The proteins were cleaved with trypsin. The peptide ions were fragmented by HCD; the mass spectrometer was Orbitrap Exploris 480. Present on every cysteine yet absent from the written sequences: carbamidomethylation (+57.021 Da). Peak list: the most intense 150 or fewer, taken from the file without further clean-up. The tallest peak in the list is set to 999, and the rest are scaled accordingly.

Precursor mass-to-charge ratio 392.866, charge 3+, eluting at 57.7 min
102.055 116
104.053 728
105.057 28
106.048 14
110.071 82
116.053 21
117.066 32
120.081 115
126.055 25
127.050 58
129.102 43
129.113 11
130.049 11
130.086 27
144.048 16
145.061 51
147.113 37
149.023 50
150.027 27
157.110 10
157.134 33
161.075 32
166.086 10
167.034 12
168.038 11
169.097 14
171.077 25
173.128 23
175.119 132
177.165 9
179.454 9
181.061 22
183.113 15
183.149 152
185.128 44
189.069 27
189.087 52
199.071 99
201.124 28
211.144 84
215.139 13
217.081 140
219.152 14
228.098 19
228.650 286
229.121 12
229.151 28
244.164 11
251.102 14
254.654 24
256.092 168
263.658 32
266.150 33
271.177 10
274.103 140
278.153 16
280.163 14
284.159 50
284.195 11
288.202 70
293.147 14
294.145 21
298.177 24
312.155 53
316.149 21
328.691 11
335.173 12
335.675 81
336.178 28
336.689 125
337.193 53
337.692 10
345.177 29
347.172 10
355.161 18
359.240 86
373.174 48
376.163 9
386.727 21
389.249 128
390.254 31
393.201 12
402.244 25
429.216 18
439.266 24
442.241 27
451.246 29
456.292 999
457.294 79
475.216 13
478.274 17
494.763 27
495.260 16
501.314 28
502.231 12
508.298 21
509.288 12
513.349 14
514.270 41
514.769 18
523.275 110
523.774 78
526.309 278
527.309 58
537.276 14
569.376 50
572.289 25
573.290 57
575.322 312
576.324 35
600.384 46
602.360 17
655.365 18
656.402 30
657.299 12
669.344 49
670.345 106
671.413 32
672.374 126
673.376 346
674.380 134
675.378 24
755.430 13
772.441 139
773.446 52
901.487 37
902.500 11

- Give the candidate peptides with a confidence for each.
  MGSEVFHTLR - very strong, 99%

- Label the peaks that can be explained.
  y1 +R at 175.119, y2 +L at 288.202, y3 +T at 389.249, y4 +H at 526.309, y4^2 at 263.658, y5 +F at 673.376, y6 +V at 772.441, y6^2 at 386.727, y7 +E at 901.487, y7^2 at 451.246, y8^2 +S at 494.763, y9^2 +G at 523.275, b2 +MG at 189.069, y1-H2O at 157.110, y2-NH3 at 271.177, y4-H2O at 508.298, y4-H2O^2 at 254.654, y5-H2O at 655.365, y7-H2O^2 at 442.241, y9-H2O^2 at 514.270, a2 at 161.075, GSE-H2O internal at 256.092, GSE internal at 274.103, SEV internal at 316.149, GSEV internal at 373.174, immonium E at 102.055, immonium M at 104.053, immonium H at 110.071, immonium F at 120.081, immonium R at 129.113, immonium M M+1 at 105.057, y3 M+1 at 390.254, y8^2 M+1 at 495.260, y9-H2O^2 M+1 at 514.769, y9^2 M+1 at 523.774, y4 M+1 at 527.309, y5 M+1 at 674.380, y5 M+2 at 675.378, y6 M+1 at 773.446

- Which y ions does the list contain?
  y1, y2, y3, y4, y5, y6, y7, y8 and y9.

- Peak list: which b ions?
  b2.

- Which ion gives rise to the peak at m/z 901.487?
  For m/z 901.487, the assignment is y7: the last 7 residues (EVFHTLR), charge 1+.

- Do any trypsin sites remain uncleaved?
  The peptide contains none.